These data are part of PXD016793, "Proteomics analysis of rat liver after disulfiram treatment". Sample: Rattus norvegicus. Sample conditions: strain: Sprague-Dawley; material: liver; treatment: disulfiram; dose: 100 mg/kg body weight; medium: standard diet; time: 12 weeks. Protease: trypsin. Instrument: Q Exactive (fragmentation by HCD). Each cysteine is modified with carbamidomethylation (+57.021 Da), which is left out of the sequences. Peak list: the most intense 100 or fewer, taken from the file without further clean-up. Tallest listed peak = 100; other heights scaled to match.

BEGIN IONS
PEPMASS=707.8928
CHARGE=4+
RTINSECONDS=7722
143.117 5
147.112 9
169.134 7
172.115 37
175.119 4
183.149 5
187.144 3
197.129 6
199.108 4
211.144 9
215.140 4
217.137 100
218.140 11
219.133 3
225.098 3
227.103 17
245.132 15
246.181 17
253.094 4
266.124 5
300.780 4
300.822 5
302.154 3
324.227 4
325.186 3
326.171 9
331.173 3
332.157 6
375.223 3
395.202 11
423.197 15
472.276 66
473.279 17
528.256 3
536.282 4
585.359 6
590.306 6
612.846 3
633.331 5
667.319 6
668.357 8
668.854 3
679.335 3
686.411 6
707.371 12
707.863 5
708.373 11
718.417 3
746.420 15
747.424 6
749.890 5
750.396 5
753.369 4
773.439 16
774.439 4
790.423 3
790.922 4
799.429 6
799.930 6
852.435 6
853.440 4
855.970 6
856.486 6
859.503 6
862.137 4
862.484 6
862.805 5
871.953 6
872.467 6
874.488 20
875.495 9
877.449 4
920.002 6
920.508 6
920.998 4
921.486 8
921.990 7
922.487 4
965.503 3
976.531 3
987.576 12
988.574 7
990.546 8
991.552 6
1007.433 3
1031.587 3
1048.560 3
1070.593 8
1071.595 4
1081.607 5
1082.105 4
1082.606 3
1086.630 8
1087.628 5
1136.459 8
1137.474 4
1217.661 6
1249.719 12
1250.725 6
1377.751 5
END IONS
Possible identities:
1. MIGLDHPLIPVQHQYVITSTIPEVK [99%]
Mods: none; Formula: C130H210N32O36S; Calculated mass: 2827.5306 Da; Precursor error: +4.1 ppm; Share of listed intensity explained: 69%; Bonds covered: 17 of 24; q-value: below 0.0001; Source protein: Dimethylglycine dehydrogenase, mitochondrial (Dmgdh, A0A0G2K9Y2); Protein positions: 278-302; Protein's organism: Rattus norvegicus; Stretches of unproven order: M1-I2, L4-H6, P7-L8, P10-H13
Peak labels: 147.112 [y(1)], 169.134 [int. PV-CO], 183.149 [int. PL-CO], 187.144 [int. IT-CO], 197.129 [int. PV], 199.108 [int. PE-CO], 211.144 [int. PL], 215.140 [int. IT], 217.137 [a(2)], 218.140 [a(2) M+1], 225.098 [int. DH-CO], 227.103 [int. PE], 245.132 [b(2)], 246.181 [y(2)], 253.094 [int. DH], 266.124 [int. QH], 302.154 [b(3)], 324.227 [int. PLI], 325.186 [int. PVQ], 326.171 [int. PEV], 375.223 [y(3)], 423.197 [int. GLDH], 472.276 [y(4)], 473.279 [y(4) M+1], 528.256 [int. HQYV], 585.359 [y(5)], 590.306 [int. PVQHQ], 667.319 [b(6)], 686.411 [y(6)], 753.369 [int. PVQHQY], 773.439 [y(7)], 774.439 [y(7) M+1], 790.423 [b(14)++], 790.922 [b(14)++ M+1], 856.486 [y(8)-H2O], 862.137 [y(23)+++], 862.484 [y(15)-H2O++], 871.953 [b(15)++], 874.488 [y(8)], 875.495 [y(8) M+1], 877.449 [b(8)], 920.002 [y(16)++], 920.508 [y(16)++ M+1], 921.486 [b(16)++], 921.990 [b(16)++ M+1], 922.487 [b(16)++ M+2], 976.531 [y(17)++], 987.576 [y(9)], 988.574 [y(9) M+1], 990.546 [b(9)], 991.552 [b(9) M+1], 1081.607 [y(19)++], 1082.105 [y(19)++ M+1], 1082.606 [y(19)++ M+2], 1086.630 [y(10)], 1087.628 [y(10) M+1], 1249.719 [y(11)], 1250.725 [y(11) M+1], 1377.751 [y(12)]